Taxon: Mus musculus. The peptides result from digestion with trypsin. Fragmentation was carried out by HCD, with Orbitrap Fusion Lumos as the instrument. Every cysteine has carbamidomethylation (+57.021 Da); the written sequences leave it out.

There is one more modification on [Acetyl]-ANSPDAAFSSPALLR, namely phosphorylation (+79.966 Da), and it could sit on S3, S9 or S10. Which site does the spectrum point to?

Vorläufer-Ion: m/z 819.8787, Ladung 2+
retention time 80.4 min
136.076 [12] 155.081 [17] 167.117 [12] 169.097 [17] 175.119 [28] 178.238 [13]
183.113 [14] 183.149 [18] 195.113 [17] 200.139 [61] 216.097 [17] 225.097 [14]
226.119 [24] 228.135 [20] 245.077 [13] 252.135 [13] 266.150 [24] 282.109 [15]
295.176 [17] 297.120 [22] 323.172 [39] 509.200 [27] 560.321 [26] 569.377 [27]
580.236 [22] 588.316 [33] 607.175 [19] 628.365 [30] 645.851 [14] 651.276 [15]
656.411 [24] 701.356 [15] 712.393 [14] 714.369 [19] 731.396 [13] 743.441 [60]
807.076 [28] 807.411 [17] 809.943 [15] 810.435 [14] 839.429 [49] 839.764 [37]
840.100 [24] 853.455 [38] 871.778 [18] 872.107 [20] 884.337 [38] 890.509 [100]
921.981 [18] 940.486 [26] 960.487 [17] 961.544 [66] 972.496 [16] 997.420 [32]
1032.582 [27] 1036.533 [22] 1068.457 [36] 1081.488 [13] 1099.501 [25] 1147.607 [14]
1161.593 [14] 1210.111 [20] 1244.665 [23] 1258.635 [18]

A modification at S3 accounts for y7 at 743.441, y8 at 890.509 and y9 at 961.544, whereas one at S9 does not. Placement on S3 fits y7 at 743.441, y8 at 890.509 and y9 at 961.544; placement on S10 does not. The modification sits at S3, so the peptide is [Acetyl]-ANS[Phospho]PDAAFSSPALLR.

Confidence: 0.99
Explained peaks: 175.119 [y1], 297.120 [b3-98], 509.200 [b5-98], 569.377 [y5], 580.236 [b6-98], 607.175 [b5], 651.276 [b7-98], 656.411 [y6], 714.369 [y14-98^2], 743.441 [y7], 890.509 [y8], 961.544 [y9], 1032.582 [y10], 1147.607 [y11], 1244.665 [y12]